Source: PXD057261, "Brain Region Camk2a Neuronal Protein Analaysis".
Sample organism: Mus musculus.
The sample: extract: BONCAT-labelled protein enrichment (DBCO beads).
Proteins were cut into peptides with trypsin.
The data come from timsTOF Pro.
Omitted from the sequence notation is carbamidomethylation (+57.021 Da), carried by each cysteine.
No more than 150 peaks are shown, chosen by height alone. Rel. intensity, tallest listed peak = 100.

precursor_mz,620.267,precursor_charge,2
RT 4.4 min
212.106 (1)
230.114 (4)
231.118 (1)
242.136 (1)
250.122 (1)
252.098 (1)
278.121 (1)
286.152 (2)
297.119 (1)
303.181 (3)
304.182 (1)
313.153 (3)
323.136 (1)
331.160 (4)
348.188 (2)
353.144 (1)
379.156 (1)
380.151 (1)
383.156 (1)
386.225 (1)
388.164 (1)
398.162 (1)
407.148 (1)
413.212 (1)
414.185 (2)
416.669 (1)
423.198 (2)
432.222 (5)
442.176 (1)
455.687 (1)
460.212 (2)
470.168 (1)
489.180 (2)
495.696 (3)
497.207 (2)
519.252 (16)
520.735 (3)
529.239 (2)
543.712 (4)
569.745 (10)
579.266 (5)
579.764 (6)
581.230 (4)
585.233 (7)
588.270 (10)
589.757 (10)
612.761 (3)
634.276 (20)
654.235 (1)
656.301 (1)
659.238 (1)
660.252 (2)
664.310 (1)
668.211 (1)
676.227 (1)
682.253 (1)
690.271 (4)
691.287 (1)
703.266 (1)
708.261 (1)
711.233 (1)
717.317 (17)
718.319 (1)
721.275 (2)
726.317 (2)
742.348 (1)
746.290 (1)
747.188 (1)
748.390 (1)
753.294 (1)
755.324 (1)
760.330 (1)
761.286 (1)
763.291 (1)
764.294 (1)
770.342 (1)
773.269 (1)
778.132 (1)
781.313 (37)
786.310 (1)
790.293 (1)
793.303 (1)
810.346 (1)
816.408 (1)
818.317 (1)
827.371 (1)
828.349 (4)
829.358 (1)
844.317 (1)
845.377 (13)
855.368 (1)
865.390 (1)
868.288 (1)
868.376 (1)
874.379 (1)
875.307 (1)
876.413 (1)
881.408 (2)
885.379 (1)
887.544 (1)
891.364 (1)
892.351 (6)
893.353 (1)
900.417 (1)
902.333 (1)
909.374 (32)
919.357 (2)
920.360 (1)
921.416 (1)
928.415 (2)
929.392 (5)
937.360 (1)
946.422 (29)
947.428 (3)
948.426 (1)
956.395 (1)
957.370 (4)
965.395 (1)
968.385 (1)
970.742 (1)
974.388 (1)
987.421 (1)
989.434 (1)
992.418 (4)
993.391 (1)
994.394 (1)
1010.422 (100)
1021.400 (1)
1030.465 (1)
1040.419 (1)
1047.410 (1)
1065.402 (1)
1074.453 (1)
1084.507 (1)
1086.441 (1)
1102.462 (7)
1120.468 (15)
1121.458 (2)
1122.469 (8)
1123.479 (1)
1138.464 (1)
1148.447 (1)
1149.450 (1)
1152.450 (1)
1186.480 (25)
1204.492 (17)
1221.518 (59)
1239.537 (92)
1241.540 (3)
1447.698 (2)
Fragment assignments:
b2-H2O: 212.106
b2: 230.114
b2 isotope: 231.118
y2-NH3: 286.152
y2: 303.181
y2 isotope: 304.182
b3-H2O: 313.153
b3: 331.160
y3: 432.222
y8-NH3²⁺: 497.207
y4: 519.252
y9²⁺: 569.745
p-CH4SO²⁺: 588.270
y5: 634.276
b6-H2O: 703.266
y6-CH4SO: 717.317
y6-CH4SO isotope: 718.319
b6: 721.275
y6-H2O: 763.291
y6-H2O isotope: 764.294
y6: 781.313
b7-H2O: 790.293
y7-CH4SO: 845.377
y7-H2O: 891.364
y7-NH3: 892.351
y7-NH3 isotope: 893.353
y7: 909.374
b8-H2O: 919.357
b8-H2O isotope: 920.360
b8: 937.360
y8-CH4SO: 946.422
y8-CH4SO isotope: 947.428
y8-CH4SO 2nd isotope: 948.426
y8-H2O: 992.418
y8-NH3: 993.391
y8-NH3 isotope: 994.394
y8: 1010.422
b9-H2O: 1047.410
b9: 1065.402
y9-H2O: 1120.468
y9: 1138.464
Suggested sequence: TQTQM[Oxidation]DSEQR (confidence 99%)
Mods: oxidation on M5
Chemical formula: C46H78N16O22S
Explained intensity: 50%
Bonds covered: 9 of 9
From protein: Membrane-associated phosphatidylinositol transfer protein 2 (Pitpnm2, Q6ZPQ6)
Measured neutral mass: 1238.519 Da
Residues whose order the peaks leave open: none